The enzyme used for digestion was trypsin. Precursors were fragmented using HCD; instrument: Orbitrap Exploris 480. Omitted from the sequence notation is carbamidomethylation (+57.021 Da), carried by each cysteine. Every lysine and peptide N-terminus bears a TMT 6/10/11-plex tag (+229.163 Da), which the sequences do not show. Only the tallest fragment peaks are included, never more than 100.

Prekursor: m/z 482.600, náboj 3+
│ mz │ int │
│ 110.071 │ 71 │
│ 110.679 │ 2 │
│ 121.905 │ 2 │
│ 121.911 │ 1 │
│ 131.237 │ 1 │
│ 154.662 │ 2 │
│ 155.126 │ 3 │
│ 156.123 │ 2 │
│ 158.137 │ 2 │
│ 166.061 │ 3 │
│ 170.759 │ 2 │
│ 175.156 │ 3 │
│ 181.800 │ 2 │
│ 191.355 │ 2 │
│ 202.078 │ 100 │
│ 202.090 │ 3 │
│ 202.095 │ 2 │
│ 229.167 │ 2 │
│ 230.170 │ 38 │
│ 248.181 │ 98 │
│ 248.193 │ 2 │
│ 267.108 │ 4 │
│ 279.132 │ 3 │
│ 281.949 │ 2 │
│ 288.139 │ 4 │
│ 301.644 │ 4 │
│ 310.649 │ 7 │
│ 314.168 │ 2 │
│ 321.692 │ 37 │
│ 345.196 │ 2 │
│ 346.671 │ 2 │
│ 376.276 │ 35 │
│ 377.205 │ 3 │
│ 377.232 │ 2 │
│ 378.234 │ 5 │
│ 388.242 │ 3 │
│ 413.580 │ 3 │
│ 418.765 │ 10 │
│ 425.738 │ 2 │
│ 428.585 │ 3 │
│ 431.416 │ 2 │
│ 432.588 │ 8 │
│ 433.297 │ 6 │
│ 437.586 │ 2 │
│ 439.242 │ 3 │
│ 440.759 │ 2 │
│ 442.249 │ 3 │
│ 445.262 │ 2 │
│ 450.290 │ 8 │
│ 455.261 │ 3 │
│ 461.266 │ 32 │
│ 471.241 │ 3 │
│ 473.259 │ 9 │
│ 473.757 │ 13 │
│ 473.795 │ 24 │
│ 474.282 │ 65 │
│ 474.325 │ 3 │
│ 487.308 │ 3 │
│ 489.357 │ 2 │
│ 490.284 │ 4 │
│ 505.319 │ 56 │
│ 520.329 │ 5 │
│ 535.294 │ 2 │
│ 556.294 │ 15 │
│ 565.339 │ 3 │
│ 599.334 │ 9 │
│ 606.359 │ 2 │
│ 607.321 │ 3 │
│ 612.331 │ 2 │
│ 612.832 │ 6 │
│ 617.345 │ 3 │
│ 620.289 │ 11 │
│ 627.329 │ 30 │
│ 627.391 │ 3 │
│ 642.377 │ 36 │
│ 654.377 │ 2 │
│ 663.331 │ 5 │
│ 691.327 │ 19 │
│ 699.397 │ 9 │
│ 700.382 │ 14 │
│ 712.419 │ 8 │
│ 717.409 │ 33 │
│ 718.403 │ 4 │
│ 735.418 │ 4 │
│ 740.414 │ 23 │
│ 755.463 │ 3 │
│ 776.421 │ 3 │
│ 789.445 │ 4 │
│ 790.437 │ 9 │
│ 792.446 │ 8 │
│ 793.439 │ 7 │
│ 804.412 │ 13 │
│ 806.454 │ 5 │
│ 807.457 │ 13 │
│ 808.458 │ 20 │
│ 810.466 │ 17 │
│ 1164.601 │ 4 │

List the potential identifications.
#1 M[Oxidation]ENALHEK (firm)

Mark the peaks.
110.071: Imm-H; 505.319: y2; 230.170: cleaved tag; 321.692: y3(2+); 642.377: y3; 376.276: y1; 461.266: parent-64(3+); 627.329: b4-64; 740.414: b5-64; 691.327: b4; 556.294: b3-64; 804.412: b5; 620.289: b3; 663.331: a4; 378.234: y4(2+); 442.249: b2-64; 487.308: y2-18; 471.241: b6(2+); 776.421: a5; 755.463: y4; 377.205: b1; 535.294: y7(2+)

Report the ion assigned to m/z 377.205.
At m/z 377.205 the ion is b1, which denotes the first residue (M), charge 1+.

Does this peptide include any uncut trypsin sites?
No site was missed.

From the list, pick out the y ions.
y1, y2, y3, y4 and y7.